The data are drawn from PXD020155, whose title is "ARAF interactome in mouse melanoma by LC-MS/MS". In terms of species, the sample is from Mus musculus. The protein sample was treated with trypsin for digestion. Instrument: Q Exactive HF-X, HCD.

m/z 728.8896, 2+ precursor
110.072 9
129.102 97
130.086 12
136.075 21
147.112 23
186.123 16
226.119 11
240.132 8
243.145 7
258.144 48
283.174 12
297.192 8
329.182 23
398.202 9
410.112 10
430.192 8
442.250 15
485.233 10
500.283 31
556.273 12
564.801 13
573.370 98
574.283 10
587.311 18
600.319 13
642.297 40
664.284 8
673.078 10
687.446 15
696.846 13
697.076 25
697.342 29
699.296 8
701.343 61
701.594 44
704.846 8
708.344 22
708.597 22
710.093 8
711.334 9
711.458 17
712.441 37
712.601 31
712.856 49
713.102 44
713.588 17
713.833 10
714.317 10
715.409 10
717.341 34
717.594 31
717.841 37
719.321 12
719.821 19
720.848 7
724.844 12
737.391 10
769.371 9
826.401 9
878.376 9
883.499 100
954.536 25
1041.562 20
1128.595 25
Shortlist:
#1 SGLASSAPAKSPGAQK (99%)
Calculated monoisotopic mass: 1455.7682 Da | Matched intensity: 37% | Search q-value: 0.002 | Source protein: Ribosomal L1 domain-containing protein 1 (Rsl1d1, Q8BVY0) | Organism: Mus musculus | Stretches of unproven order: S1-L3, P8-A9, P12-Q15
Annotation: 147.11: y1, 500.28: y5, 587.31: y6, 715.41: y7, 883.50: y9, 442.25: y9++, 954.54: y10, 1041.56: y11, 1128.60: y12, 564.80: y12++, 600.32: y13++, 258.14: b3, 329.18: b4, 574.28: b7, 129.10: y1-H2O, 130.09: y1-NH3, 240.13: b3-H2O, 398.20: b5-H2O, 485.23: b6-H2O, 556.27: b7-H2O, 226.12: PGA internal, 297.19: PAK internal